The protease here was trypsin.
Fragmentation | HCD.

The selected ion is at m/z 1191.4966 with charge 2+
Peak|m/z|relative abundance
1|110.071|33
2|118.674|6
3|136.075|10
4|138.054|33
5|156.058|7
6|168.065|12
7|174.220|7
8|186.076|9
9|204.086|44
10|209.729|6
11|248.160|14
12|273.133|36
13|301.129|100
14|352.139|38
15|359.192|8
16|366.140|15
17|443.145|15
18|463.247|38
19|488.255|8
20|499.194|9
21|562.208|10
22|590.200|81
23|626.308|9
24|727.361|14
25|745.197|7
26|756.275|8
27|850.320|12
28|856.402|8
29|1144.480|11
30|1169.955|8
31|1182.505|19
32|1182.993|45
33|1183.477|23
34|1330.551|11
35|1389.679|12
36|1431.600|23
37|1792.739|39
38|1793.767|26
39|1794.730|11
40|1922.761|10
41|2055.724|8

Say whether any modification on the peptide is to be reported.
Yes, the peptide is modified: carbamidomethylation on C3 and carbamidomethylation on C10.

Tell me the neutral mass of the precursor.
2380.979 Da; that is (m/z − 1.00728) times 2.

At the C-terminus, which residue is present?
The residue is lysine (K).

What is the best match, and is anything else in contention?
{"HYC(+57.02)EPYTTWC(+57.02)QETYSQTK": "99%"}

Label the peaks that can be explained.
248.16: y2 +TK
463.25: y4 +SQ
626.31: y5 +Y
727.36: y6 +T
856.40: y7 +E
1144.48: y9 +C(+57.02)Q
1330.55: y10 +W
1431.60: y11 +T
301.13: b2 +HY
590.20: b4 +C(+57.02)E
850.32: b6 +PY
359.19: y3-NH3
443.15: b3-H2O
273.13: a2
562.21: a4
1182.51: parent-H2O^2
1182.99: parent-NH3^2
110.07: imm. H
136.08: imm. Y

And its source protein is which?
MICOS complex subunit MIC26 (APOO, Q9BUR5), residues 69 to 86.

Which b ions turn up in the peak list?
b2, b4 and b6.

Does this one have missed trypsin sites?
Zero missed sites.

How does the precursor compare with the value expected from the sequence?
Error in ppm: +2.4 (calculated m/z 1191.4937).